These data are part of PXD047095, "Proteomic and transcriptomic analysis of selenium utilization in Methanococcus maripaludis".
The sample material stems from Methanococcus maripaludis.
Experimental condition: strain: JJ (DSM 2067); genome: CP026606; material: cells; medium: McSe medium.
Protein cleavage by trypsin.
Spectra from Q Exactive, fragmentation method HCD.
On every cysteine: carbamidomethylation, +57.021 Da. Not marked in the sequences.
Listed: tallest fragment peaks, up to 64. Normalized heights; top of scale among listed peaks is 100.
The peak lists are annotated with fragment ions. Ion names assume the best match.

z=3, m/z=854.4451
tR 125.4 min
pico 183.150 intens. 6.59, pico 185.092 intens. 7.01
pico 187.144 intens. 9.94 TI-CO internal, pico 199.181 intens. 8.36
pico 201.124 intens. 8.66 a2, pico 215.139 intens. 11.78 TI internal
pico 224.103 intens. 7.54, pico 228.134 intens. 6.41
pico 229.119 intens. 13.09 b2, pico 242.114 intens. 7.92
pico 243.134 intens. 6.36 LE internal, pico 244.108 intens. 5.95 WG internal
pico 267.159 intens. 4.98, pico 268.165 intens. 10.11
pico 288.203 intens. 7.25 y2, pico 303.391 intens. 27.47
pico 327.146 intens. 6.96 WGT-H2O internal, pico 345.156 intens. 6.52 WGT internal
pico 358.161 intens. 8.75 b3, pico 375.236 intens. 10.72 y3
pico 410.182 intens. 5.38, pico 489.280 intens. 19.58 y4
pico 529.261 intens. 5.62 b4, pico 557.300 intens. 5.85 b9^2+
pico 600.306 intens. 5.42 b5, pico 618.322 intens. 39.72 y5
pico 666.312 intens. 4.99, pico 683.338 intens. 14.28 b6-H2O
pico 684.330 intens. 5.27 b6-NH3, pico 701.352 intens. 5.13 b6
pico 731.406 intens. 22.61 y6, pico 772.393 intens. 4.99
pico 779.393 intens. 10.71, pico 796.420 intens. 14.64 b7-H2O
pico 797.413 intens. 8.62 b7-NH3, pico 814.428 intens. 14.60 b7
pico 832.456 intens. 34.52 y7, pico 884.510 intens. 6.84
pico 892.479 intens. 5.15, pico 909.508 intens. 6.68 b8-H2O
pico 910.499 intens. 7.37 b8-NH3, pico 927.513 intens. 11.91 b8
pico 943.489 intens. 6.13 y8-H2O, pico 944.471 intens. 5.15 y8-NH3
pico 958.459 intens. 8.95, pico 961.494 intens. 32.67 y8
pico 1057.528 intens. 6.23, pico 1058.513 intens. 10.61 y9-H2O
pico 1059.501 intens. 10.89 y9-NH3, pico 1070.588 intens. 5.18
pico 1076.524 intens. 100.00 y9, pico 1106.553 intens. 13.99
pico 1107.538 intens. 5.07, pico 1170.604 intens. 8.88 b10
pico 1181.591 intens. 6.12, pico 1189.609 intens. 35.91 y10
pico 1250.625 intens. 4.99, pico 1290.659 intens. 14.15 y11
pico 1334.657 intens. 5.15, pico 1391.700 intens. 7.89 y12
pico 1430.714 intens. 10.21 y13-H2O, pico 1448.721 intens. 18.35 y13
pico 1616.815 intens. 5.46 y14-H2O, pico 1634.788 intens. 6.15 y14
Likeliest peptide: LDEK[Carbamyl]ATIIWGTTIDETLENSLR
Certainty: fairly confident
Mods: carbamylation on K4
Monoisotopic mass: 2560.3021 Da
Error: +4.5 ppm
Bonds covered: 19 of 21
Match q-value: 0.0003
Measured neutral mass: 2560.313 Da
Order taken from the database: L1-D2, L21-R22